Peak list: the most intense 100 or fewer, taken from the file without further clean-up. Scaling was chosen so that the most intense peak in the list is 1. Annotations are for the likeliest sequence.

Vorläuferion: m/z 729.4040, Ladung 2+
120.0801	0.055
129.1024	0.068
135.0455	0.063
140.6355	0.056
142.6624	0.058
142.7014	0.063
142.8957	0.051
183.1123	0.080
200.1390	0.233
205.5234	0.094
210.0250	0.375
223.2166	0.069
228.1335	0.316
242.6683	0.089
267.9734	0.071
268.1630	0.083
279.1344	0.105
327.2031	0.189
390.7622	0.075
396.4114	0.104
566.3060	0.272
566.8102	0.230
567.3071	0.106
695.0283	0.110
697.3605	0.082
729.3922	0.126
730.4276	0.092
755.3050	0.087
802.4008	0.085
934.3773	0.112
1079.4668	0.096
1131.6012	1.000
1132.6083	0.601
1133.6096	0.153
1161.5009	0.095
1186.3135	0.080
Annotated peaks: 1131.6012 (y10), 566.3060 (y10²⁺), 228.1335 (b2 +NL), 327.2031 (b3 +V), 697.3605 (b7), 200.1390 (a2), 566.8102 (y10²⁺ iso1), 567.3071 (y10²⁺ iso2), 1132.6083 (y10 iso1), 1133.6096 (y10 iso2)
Match: NLVPGESVYGEK(+4)R(+6)
Estimated confidence: 0.30
Competing matches: -
Observed mass: 1456.793 Da

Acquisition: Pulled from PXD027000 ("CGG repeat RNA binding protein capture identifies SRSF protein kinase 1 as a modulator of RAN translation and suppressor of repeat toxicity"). The sample comes from Homo sapiens. Sample conditions: strain: HEK293T; material: cells; extract: FLAG pull-down of PP7-tagged RNA. Digestion of the proteins employed trypsin. Instrument = Orbitrap Fusion; fragmentation = HCD.